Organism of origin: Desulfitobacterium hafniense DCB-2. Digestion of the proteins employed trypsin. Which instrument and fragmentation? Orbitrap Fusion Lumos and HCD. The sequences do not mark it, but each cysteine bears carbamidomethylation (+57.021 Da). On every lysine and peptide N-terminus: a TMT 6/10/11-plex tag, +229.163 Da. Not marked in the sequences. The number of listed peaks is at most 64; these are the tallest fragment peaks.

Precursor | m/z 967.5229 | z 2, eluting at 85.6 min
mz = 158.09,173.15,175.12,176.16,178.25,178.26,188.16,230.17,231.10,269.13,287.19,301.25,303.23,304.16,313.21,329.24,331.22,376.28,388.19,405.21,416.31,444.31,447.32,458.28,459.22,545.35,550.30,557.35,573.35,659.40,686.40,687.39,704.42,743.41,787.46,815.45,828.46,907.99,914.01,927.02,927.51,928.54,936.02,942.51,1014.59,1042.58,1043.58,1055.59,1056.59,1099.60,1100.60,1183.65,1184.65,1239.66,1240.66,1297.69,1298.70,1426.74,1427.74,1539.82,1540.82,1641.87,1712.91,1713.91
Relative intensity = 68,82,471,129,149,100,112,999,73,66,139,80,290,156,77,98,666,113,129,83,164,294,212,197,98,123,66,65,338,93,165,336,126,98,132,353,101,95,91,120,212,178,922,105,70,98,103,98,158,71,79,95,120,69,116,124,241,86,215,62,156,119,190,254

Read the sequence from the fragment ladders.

The 2+ precursor ion, m/z 967.5229, has neutral mass 1933.031 Da.

The y series is read from the C-terminus and starts from water plus a proton (19.018):
y1 175.12: +156.10 = R
y2 304.16: +129.04 = E
y3 405.21: +101.05 = T
Mass difference, last y ion to MH+: 1528.83 = a stretch that the mass alone does not identify

Reading the b ions from the N-terminus, with a proton (1.007) as the start:
b1 331.22: +330.21 = T with the terminal +229.16
b2 444.31: +113.09 = L/I
b3 573.35: +129.04 = E
b4 687.39: +114.04 = N
b5 815.45: +128.06 = Q
b6 928.54: +113.09 = L/I
b7 1042.58: +114.04 = N
b8 1099.60: +57.02 = G

Joining the ladders at b 1099.60 and y 405.21: 430.24 = a stretch that the mass alone does not identify

From these steps alone: TLENQLNG{430.24}TER. I and L are not distinguished.

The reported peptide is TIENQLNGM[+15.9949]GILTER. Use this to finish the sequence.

M[+15.9949]GIL weighs 430.225, for the gap of 430.24.
Total: 1933.014 Da calculated, 1933.031 Da from the precursor.

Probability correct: 99%
Explained peaks: {"y1-17": 158.09, "y1": 175.12, "cleaved tag": 230.17, "a1": 303.23, "y2": 304.16, "b1": 331.22, "y3-17": 388.19, "y3": 405.21, "a2": 416.31, "b2": 444.31, "a3": 545.35, "b3": 573.35, "a4": 659.40, "b4": 687.39, "a5": 787.46, "b5": 815.45, "y8-64": 828.46, "b6": 928.54, "y9-64": 942.51, "a7": 1014.59, "b7": 1042.58, "b7 iso1": 1043.58, "y10-64": 1055.59, "b8": 1099.60, "b8 iso1": 1100.60, "y11-64": 1183.65, "y11-64 iso1": 1184.65, "b10-64": 1239.66, "y12-64": 1297.69, "y13-64": 1426.74, "y14-64": 1539.82}